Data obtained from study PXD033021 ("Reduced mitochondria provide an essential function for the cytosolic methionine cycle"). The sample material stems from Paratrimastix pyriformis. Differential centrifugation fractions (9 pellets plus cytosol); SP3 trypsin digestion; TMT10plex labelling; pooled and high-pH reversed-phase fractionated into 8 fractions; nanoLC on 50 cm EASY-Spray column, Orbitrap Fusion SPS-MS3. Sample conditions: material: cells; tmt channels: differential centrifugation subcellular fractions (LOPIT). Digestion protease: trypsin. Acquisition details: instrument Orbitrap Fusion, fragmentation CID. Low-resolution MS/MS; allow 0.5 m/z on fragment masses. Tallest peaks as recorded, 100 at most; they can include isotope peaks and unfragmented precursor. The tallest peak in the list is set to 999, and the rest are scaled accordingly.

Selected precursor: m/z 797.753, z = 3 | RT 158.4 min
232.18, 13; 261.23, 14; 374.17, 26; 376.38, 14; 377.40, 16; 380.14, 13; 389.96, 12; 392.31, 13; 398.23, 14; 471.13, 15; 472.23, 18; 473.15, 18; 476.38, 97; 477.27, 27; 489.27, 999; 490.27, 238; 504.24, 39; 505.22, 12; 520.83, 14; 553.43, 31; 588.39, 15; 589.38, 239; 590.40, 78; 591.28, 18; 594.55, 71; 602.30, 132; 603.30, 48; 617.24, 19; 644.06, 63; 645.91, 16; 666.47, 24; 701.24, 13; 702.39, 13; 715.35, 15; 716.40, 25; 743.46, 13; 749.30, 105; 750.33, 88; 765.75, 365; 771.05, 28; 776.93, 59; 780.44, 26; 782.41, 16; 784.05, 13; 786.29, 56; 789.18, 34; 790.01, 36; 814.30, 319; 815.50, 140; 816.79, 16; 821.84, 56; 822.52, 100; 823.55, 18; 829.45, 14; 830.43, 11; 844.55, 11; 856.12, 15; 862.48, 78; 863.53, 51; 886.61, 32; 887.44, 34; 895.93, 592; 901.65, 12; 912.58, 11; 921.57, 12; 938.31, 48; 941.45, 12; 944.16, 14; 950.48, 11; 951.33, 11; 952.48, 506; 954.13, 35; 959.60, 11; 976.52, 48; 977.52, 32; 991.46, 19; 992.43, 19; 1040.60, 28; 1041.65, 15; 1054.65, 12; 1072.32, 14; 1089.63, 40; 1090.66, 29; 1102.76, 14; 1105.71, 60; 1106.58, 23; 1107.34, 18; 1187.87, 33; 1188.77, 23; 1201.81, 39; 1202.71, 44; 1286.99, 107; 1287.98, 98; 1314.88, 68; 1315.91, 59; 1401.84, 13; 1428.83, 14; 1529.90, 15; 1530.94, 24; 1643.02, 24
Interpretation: [+229.1629]-FVLPGAPEFVNEIM[+15.9949]IPC[+57.0215]GR
Match confidence: confident, 99%
PTMs: a TMT 6/10/11-plex tag on the N-terminus, oxidation on M14 and carbamidomethylation on C17
Chemical formula: C106[13C]4H172N25[15N]O29S2
Explained intensity: 70%
Bond coverage: 10 of 18
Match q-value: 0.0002
Protein: Pyruvate:ferredoxin oxidoreductase (PAPYR_5359, A0ABQ8UHW7)
Protein's organism: Paratrimastix pyriformis
Ions assigned: 489.27 is y4; 895.93 is b14(2+); 952.48 is b15(2+); 765.75 is b12(2+); 814.30 is b6; 589.38 is b3; 490.27 is y4 M+1; 602.30 is y5; 1286.99 is b10; 749.30 is y6; 1287.98 is b10 M+1; 476.38 is b2; 590.40 is b3 M+1; 862.48 is y7; 644.06 is b10(2+); 1105.71 is y9; 863.53 is y7 M+1; 603.30 is y5 M+1; 1187.87 is b9; 886.61 is b14-H2O(2+); 553.43 is y9(2+); 1040.60 is b8; 477.27 is b2 M+1; 374.17 is y3-H2O; 780.44 is y13-H2O(2+); 1643.02 is b13; 1106.58 is y9 M+1; 1188.77 is b9 M+1; 1041.65 is b8 M+1